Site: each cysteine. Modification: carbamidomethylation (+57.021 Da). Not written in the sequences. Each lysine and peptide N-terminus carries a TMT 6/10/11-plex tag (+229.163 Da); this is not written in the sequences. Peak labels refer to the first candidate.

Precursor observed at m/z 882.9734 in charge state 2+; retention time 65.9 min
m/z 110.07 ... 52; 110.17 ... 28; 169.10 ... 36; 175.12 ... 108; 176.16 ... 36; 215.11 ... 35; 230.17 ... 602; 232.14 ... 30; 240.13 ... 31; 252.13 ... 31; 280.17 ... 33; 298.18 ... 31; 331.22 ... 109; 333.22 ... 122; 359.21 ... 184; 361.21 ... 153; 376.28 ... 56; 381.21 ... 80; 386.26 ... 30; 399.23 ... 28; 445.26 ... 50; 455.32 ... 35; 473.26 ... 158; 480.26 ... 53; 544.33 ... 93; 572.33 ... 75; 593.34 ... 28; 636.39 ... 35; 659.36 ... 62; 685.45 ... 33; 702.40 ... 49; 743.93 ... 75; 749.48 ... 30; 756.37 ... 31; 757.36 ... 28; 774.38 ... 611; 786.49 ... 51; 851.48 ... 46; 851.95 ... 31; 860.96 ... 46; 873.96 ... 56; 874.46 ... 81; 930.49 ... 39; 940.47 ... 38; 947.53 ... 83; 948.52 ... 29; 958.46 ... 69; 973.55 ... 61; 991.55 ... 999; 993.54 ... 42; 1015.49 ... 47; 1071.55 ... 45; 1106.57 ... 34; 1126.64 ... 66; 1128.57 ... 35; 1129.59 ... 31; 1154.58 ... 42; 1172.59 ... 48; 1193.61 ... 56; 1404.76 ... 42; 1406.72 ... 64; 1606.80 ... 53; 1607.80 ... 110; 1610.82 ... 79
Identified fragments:
mz,ion
175.12,y1 +R
232.14,y2 +G
480.26,y4 +TF
593.34,y5 +I
991.55,y9
1106.57,y10 +D
1193.61,y11 +S
1406.72,y13 +NV
359.21,b1 +E
473.26,b2 +N
572.33,b3 +V
659.36,b4 +S
774.38,b5 +D
958.46,b7 +PS
1071.55,b8 +L
1172.59,b9 +T
215.11,y2-NH3
973.55,y9-H2O
756.37,b5-H2O
757.36,b5-NH3
940.47,b7-H2O
1154.58,b9-H2O
331.22,a1
445.26,a2
544.33,a3
873.96,precursor-H2O^2
874.46,precursor-NH3^2
280.17,int PSL-H2O
298.18,int PSL
399.23,int PSLT
230.17,intact tag
Ranking: {"ENVSDPSLTITFGR": 0.99}
Mods: only the fixed ones; Formula: C74[13C]4H126N19[15N]O26; Calculated mass: 1763.9257 Da; Share of listed intensity explained: 69%; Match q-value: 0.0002; Source protein: Lysosome-associated membrane glycoprotein 1 (Lamp1, P11438); Observed mass: 1763.932 Da; Order not fixed by the main ion series: P6-S7, T11-F12

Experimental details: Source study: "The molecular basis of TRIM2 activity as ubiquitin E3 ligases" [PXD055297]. The study's record names Homo sapiens and Mus musculus. The study identifies ubiquitination substrates of the E3 ligase TRIM2 with ubiquitin-specific proximity labelling and TMT proteomics in transfected HEK293-T cells, maps TMEM106B ubiquitination sites and interactors, and profiles the full proteome of wild type versus TRIM2/TRIM3 double knockout mouse stem cell-derived neurons. Conditions of this sample: method: TMT isobaric labelling, high pH reversed-phase fractionation, nanoLC-MS/MS DDA; fraction: fraction 10. The proteins underwent trypsin digestion. The spectra were recorded with HCD fragmentation.